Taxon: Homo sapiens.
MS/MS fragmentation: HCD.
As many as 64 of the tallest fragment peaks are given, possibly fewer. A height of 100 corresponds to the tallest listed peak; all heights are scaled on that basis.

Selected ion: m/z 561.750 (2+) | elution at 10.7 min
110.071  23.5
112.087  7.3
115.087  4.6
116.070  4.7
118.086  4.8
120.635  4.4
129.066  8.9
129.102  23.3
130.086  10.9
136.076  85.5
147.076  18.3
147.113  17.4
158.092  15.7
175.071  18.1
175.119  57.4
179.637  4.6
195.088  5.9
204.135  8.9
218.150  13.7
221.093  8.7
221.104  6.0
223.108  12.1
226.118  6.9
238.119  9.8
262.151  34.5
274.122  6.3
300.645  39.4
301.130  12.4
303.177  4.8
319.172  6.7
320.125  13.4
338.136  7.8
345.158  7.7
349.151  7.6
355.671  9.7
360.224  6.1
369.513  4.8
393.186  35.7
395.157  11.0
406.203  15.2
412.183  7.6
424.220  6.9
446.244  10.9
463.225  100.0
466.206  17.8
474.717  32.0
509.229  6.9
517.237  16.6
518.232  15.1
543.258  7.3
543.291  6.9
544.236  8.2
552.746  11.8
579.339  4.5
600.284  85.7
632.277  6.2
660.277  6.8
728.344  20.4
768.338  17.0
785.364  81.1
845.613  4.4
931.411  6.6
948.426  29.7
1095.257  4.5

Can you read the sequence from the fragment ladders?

In neutral form, the 2+ precursor at m/z 561.750 has a mass of 1121.485 Da.

y ions, from the C-terminus, starting at water plus a proton (19.018):
y1 175.119: +156.101 = R
y2 262.151: +87.032 = S
y3 319.172: +57.021 = G
y4 406.203: +87.031 = S
y5 463.225: +57.022 = G
y6 600.284: +137.059 = H
y7 728.344: +128.060 = Q
y8 785.364: +57.020 = G
y9 948.426: +163.062 = Y
Difference between MH+ and the last y ion: 174.07 = tentatively S + S

b ladder (N-terminus first), start = proton (1.007):
b2 175.071: +174.064 = tentatively S + S
b3 338.136: +163.065 = Y
b4 395.157: +57.021 = G
b6 660.277: +265.120 = possibly H + Q

Sequence with mass gaps: [gap 174.064]YGQHGSGSR.

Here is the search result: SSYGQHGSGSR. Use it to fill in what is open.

174.064: SS, 174.064 by calculation
Total: 1121.485 Da calculated, 1121.485 Da from the precursor.

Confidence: confident, 99%
Peak labels: 110.071: imm. H; 112.087: imm. R-17; 136.076: imm. Y; 147.076: a2; 158.092: y1-17; 175.071: b2; 175.119: y1; 195.088: int(HG); 221.093: int(YG); 262.151: y2; 300.645: y6^2+; 319.172: y3; 320.125: b3-18; 338.136: b3; 349.151: int(YGQ); 355.671: y7-18^2+; 393.186: y8^2+; 395.157: b4; 406.203: y4; 463.225: y5; 466.206: y9-17^2+; 474.717: y9^2+; 509.229: y10-18^2+; 518.232: y10^2+; 552.746: precursor-18^2+; 600.284: y6; 632.277: a6; 660.277: b6; 728.344: y7; 768.338: y8-17; 785.364: y8; 948.426: y9